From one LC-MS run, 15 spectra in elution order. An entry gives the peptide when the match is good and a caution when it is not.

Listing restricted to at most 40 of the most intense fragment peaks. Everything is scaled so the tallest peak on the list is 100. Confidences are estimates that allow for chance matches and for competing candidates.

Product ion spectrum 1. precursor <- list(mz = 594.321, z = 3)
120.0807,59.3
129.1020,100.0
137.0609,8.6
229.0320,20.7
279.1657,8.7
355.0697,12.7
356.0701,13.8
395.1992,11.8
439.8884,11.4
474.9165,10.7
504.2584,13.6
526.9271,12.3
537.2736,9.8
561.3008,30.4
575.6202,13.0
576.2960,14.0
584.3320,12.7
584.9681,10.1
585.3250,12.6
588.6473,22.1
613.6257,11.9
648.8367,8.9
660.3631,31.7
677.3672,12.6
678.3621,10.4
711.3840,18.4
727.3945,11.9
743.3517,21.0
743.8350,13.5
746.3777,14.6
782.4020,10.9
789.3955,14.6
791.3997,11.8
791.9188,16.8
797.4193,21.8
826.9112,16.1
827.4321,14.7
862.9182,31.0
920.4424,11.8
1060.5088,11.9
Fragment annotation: 561.3008 y5, 660.3631 y6 +V, 797.4193 y7 +H, 584.3320 y10^2 +EKL, 677.3672 y12^2 +AD, 791.3997 y14^2 +EV, 743.3517 b7, 782.4020 y14-18^2, 588.6473 prec-17^3
ID: KAEVADEKLHVTVRDA, probability 90%
Chemical formula: C76H129N23O26 | Calculated mass: 1779.9479 Da | Explained intensity: 24% | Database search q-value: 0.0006 | Taxon: Homo sapiens

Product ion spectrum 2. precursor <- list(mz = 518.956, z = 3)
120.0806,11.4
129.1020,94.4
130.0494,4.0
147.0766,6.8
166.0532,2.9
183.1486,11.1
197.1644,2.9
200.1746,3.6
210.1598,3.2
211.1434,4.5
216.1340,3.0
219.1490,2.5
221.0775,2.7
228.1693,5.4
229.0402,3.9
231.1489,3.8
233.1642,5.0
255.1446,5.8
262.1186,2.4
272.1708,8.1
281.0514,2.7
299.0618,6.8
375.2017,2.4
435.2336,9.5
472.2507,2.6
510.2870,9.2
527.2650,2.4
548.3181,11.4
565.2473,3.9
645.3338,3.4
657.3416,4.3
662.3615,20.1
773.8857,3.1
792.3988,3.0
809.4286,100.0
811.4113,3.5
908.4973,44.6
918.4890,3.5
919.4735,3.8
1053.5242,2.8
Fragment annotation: 221.0775 y2 +SD, 565.2473 y5 +ESK, 1053.5242 y10, 527.2650 y10^2, 657.3416 y12^2 +FI, 120.0806 imm(F)
ID: KLFIGGKFVESKSD, probability 90%
Chemical formula: C72H115N17O21 | Calculated mass: 1553.8453 Da | Explained intensity: 6% | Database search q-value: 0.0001 | Taxon: Homo sapiens
Probably co-isolated: KVFNLYPR/2 at m/z 518.80, with 228.1693 b2, 272.1708 y2, 435.2336 y3, 548.3181 y4, 662.3615 y5, 809.4286 y6, 908.4973 y7

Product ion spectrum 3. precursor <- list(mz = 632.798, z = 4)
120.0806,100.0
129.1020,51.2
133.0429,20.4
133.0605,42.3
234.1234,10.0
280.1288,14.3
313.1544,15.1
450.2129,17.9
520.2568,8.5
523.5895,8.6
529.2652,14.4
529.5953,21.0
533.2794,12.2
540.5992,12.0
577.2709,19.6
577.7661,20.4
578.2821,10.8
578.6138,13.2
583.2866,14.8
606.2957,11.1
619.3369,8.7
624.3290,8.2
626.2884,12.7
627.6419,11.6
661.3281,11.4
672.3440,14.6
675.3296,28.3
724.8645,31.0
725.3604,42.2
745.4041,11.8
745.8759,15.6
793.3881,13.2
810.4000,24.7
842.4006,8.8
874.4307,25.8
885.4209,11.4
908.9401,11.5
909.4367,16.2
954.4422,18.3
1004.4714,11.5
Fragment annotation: 133.0605 y1 +N, 280.1288 y2 +F, 672.3440 b12^2, 745.8759 b13^2 +F, 810.4000 b14^2 +E, 540.5992 b14^3, 874.4307 b15^2 +Q, 583.2866 b15^3, 954.4422 b16^2 +C[+57.0215], 120.0806 imm(F), 133.0429 imm(C(cam))
ID: KLGKADETKDEQFEQC[+57.0215]VQNFN, probability 90%
Chemical formula: C107H166N30O39S | Calculated mass: 2527.1649 Da | Explained intensity: 39% | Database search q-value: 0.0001 | Taxon: Homo sapiens

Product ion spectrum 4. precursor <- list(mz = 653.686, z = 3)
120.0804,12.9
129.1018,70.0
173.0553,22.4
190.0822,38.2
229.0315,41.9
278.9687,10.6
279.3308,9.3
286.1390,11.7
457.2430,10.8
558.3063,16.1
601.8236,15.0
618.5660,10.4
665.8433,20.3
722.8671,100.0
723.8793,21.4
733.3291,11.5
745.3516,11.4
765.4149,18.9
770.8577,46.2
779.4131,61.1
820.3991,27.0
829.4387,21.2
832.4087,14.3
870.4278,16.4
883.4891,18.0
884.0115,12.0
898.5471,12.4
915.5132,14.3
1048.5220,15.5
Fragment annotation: 190.0822 y2 +NG, 898.5471 b8, 558.3063 b10^2 +C[+57.0215]G, 601.8236 b11^2 +S, 665.8433 b12^2 +Q, 722.8671 b13^2 +N, 779.4131 b14^2 +I, 173.0553 y2-17, 286.1390 y3-17
ID: KVSRQSVLC[+57.0215]GSQNIVLNG, probability 90%
Chemical formula: C81H143N27O27S | Calculated mass: 1958.0367 Da | Explained intensity: 42% | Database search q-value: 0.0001 | Taxon: Homo sapiens

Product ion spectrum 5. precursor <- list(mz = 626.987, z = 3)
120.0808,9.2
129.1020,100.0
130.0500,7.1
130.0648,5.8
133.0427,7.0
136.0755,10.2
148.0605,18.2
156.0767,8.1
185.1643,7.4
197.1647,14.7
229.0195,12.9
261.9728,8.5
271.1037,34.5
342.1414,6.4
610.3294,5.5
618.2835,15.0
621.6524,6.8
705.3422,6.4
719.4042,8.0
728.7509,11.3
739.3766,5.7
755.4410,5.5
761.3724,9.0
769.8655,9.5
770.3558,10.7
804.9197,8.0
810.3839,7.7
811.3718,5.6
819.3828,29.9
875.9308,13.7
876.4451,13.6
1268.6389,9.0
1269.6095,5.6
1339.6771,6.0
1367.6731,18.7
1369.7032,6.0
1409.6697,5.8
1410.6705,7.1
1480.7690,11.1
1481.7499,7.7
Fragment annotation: 271.1037 y2 +HD, 342.1414 y3 +A, 1409.6697 y11, 705.3422 y11^2, 769.8655 y12^2 +E, 819.3828 y13^2 +V, 875.9308 y14^2 +I, 804.9197 b13^2, 810.3839 y13-18^2, 136.0755 imm(Y), 1410.6705 y11 13C
ID: KIVESYQIRYWAAHD, probability 90%
Chemical formula: C87H127N23O24 | Calculated mass: 1877.9424 Da | Explained intensity: 28% | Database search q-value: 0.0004 | Taxon: Homo sapiens

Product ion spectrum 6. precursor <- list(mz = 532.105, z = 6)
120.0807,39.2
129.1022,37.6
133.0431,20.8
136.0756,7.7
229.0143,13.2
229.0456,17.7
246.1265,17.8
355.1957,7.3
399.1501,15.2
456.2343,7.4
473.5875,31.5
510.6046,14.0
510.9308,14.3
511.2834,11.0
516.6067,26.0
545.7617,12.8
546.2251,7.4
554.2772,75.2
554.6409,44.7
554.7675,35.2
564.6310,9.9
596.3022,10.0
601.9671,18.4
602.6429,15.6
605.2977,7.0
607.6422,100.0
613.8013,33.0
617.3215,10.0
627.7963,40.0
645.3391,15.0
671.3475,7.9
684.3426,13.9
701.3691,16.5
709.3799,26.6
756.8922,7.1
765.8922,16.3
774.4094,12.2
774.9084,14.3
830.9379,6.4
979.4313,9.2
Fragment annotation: 617.3215 y9^2, 473.5875 y11^3 +GK, 774.4094 y12^2 +E, 516.6067 y12^3, 830.9379 y13^2 +L, 607.6422 y14^3 +C[+57.0215], 645.3391 y15^3 +L, 709.3799 b6, 355.1957 b6^2, 554.2772 b10^2, 627.7963 b11^2 +F, 684.3426 b12^2 +L, 701.3691 y11-17^2, 765.8922 y12-17^2, 545.7617 b10-17^2, 399.1501 internal-PGED, 120.0807 imm(F), 133.0431 imm(C(cam)), 774.9084 y12^2 13C
ID: KC[+57.0215]GIIHPGEDFLC[+57.0215]LEGKEFNRRIRNE, probability 90%
Chemical formula: C137H219N43O41S2 | Calculated mass: 3186.5815 Da | Explained intensity: 59% | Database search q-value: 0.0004 | Taxon: Homo sapiens

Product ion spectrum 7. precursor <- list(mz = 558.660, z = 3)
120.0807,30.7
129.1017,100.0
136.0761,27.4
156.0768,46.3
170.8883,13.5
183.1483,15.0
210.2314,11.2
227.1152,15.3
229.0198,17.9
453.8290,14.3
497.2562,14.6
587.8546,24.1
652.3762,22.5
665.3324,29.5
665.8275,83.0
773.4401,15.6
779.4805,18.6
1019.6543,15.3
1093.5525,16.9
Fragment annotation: 156.0768 y1 +H, 227.1152 y2 +A, 779.4805 y7, 587.8546 y11^2, 652.3762 y12^2 +E, 773.4401 y14^2 +EL
ID: KELEGPQIAVRLLAH, probability 90%
Chemical formula: C75H128N22O21 | Calculated mass: 1672.9624 Da | Explained intensity: 27% | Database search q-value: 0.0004 | Taxon: Homo sapiens

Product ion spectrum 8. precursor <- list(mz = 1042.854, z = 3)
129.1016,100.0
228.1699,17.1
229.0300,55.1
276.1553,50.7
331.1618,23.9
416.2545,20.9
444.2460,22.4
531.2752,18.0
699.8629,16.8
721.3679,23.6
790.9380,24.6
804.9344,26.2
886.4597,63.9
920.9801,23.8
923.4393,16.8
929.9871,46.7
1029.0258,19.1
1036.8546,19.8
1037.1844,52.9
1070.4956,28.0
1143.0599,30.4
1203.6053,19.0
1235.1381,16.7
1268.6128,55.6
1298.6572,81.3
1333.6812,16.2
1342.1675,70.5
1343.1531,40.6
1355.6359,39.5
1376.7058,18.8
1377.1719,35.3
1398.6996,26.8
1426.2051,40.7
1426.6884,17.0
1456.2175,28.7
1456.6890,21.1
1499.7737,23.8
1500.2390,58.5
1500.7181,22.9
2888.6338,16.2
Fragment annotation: 276.1553 y2 +KE, 721.3679 y7, 923.4393 y9 +SD, 1070.4956 y10 +F, 1268.6128 y12 +PT, 1355.6359 y13 +S, 1143.0599 y21^2, 1298.6572 y24^2 +PLT, 1342.1675 y25^2 +S, 1456.2175 y27^2 +DI, 331.1618 b3 +KSD, 444.2460 b4 +I, 531.2752 b5 +S, 1398.6996 b13, 699.8629 b13^2, 804.9344 b15^2 +PL, 886.4597 b16^2 +Y, 929.9871 b17^2 +S, 1029.0258 b19^2 +PT, 1203.6053 b22^2 +FSD, 1426.2051 b27^2, 920.9801 b17-18^2, 416.2545 a4, 1036.8546 prec-18^3, 1037.1844 prec-17^3, 228.1699 internal-VK
ID: KSDISPLTPRESSPLYSPTFSDSTSAVKE, probability 90%
Chemical formula: C136H216N34O50 | Calculated mass: 3125.5405 Da | Explained intensity: 65% | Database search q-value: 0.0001 | Taxon: Homo sapiens

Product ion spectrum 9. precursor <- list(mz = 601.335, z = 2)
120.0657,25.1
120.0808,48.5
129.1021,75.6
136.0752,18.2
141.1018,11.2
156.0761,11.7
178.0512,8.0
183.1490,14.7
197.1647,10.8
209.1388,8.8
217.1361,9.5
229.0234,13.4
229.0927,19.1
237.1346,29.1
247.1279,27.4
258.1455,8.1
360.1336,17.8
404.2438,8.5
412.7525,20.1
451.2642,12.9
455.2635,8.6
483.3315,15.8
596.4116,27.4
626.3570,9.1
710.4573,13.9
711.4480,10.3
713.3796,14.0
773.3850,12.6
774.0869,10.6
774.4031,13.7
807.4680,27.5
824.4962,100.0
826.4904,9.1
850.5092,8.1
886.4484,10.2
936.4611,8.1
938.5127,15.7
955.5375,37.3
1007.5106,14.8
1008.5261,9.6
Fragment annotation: 247.1279 y2 +LD, 483.3315 b4, 596.4116 b5 +I, 710.4573 b6 +N, 824.4962 b7 +N, 412.7525 b7^2, 955.5375 b8 +M, 807.4680 b7-17, 938.5127 b8-17, 360.1336 internal-NNM, 455.2635 internal-LINN
ID: KIQLINNMLD, probability 99%
Chemical formula: C52H92N14O16S | Calculated mass: 1200.6536 Da | Explained intensity: 40% | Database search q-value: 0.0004 | Taxon: Homo sapiens

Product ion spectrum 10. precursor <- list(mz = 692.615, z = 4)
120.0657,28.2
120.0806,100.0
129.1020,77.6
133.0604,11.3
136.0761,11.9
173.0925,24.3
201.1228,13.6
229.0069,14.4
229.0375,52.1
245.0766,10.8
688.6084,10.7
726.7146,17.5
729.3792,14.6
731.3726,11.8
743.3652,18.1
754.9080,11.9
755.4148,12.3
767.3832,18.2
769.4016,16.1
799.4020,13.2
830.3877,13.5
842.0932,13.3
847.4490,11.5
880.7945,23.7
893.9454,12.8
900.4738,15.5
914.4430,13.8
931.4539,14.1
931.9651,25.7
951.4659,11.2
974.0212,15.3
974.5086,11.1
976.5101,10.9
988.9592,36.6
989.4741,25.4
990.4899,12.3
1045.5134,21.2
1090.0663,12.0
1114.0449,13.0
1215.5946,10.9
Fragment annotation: 731.3726 y12^2, 931.4539 y16^2, 988.9592 y17^2 +D, 1045.5134 y18^2 +I, 1114.0449 y19^2 +H, 893.9454 y15-18^2
ID: KTVVLHIDGLDDTSRRNLC[+57.0215]EEALL, probability 60%

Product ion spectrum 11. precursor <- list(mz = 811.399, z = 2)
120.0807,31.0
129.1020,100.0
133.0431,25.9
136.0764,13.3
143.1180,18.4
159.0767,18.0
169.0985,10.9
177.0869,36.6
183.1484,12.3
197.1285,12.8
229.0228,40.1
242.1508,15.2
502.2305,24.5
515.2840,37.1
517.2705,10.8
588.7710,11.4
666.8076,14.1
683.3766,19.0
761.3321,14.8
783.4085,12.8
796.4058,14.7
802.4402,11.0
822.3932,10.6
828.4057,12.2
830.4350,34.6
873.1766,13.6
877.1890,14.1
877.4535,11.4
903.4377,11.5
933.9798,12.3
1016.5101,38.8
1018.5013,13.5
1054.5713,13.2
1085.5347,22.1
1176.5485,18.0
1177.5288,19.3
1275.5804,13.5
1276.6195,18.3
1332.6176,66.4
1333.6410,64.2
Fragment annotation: 177.0869 y2 +AS, 515.2840 b5, 683.3766 b7 +PA, 830.4350 b8 +F, 1016.5101 b10 +GE, 1176.5485 b11 +C[+57.0215], 588.7710 b11^2, 1275.5804 b12 +V, 1332.6176 b13 +G, 666.8076 b13^2, 159.0767 y2-18, 802.4402 a8, 242.1508 internal-GIA, 502.2305 internal-PAFGE, 120.0807 imm(F), 133.0431 imm(C(cam))
ID: KTGDLPAFGEC[+57.0215]VGIAS, probability 99%
Chemical formula: C70H112N18O24S | Calculated mass: 1620.7818 Da | Explained intensity: 46% | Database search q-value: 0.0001 | Taxon: Homo sapiens

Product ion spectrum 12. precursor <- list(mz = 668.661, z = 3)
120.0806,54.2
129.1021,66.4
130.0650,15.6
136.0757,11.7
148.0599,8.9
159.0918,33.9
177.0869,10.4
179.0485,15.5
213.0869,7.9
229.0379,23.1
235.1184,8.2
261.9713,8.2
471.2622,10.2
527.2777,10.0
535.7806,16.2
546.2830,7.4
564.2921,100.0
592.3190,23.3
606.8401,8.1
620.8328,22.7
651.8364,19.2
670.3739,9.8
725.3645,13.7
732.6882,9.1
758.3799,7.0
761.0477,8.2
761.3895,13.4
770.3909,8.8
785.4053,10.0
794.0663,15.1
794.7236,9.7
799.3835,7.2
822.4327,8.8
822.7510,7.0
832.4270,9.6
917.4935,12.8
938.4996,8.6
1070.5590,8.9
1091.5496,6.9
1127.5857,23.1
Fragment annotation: 148.0599 y1 +E, 1091.5496 b10, 546.2830 b10^2, 651.8364 b12^2 +PN, 725.3645 b13^2 +F, 120.0806 imm(F), 136.0757 imm(Y)
ID: KYVRPGGGFEPNFM[+15.9949]LFE, probability 90%
Chemical formula: C94H134N22O25S | Calculated mass: 2002.9611 Da | Explained intensity: 18% | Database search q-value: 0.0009 | Taxon: Homo sapiens

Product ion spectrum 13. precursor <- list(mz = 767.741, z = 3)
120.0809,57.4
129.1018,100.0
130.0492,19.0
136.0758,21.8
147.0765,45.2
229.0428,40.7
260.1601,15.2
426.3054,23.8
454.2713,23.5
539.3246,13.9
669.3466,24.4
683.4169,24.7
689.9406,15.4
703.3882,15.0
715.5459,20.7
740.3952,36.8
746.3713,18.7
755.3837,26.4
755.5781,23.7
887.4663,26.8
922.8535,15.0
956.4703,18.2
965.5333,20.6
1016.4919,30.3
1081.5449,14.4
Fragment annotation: 147.0765 y1 +Q, 260.1601 y2 +L, 669.3466 b7, 740.3952 b8 +A, 887.4663 b9 +F, 1016.4919 b10 +E, 130.0492 y1-17, 956.4703 b19-17^2, 426.3054 internal-IKAL, 120.0809 imm(F)
ID: KGPDGLTAFEATDNQAIKALLQ, probability 90%
Chemical formula: C101H165N27O34 | Calculated mass: 2300.2012 Da | Explained intensity: 43% | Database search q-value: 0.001 | Taxon: Homo sapiens

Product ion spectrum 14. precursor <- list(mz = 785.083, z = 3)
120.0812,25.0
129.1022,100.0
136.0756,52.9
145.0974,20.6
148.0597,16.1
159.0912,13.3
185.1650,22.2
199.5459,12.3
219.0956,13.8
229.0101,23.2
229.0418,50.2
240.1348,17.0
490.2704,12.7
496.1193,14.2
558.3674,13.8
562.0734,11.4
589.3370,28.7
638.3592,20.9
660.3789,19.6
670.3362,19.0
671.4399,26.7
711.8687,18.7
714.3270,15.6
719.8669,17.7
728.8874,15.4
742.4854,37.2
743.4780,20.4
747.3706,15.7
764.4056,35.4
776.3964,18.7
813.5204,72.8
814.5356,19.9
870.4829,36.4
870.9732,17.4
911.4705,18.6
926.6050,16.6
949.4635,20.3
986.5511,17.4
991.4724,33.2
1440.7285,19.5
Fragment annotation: 558.3674 y5, 671.4399 y6 +I, 742.4854 y7 +A, 813.5204 y8 +A, 926.6050 y9 +L, 490.2704 b4, 589.3370 b5 +V, 660.3789 b6 +A, 991.4724 b9 +SED, 714.3270 b13^2, 129.1022 y1-18, 136.0756 imm(Y)
ID: KM[+15.9949]TLVASEDYGDTLAAIQGLLK, probability 90%
Chemical formula: C103H173N25O35S | Calculated mass: 2352.2247 Da | Explained intensity: 43% | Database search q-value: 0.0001 | Taxon: Homo sapiens

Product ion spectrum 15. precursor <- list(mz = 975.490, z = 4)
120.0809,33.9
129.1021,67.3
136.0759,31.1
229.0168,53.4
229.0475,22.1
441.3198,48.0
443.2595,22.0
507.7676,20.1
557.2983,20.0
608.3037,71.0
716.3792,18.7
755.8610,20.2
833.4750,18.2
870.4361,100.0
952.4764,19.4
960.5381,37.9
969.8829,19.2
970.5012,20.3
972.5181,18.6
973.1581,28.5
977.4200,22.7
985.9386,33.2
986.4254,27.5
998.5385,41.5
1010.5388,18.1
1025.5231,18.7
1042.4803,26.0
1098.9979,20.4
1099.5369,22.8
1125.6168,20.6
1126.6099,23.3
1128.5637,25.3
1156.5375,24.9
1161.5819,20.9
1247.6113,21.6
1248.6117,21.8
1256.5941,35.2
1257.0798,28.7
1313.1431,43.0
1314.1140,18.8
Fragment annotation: 870.4361 y8, 129.1021 b2^2 +KK, 441.3198 b4 +AI, 755.8610 b14^2, 985.9386 b18^2, 1042.4803 b19^2 +I, 1156.5375 b21^2 +LD, 1256.5941 b23^2 +TV, 1313.1431 b24^2 +I, 977.4200 b18-17^2, 608.3037 internal-PGPLQD, 136.0759 imm(Y)
ID: KKAIPPGC[+57.0215]GDEVEEEDESILDTVIKYLPGPLQDML, probability 90%
Chemical formula: C171H276N40O59S2 | Calculated mass: 3897.9268 Da | Explained intensity: 43% | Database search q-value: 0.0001 | Taxon: Homo sapiens

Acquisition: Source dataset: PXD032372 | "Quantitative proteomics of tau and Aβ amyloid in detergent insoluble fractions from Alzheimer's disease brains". The specimen is from Homo sapiens. Sample details: material: frontal cortex; clinical group: Alzheimer's disease. Digest: Lys-N. Fragmentation was carried out by HCD, with Orbitrap Eclipse as the instrument.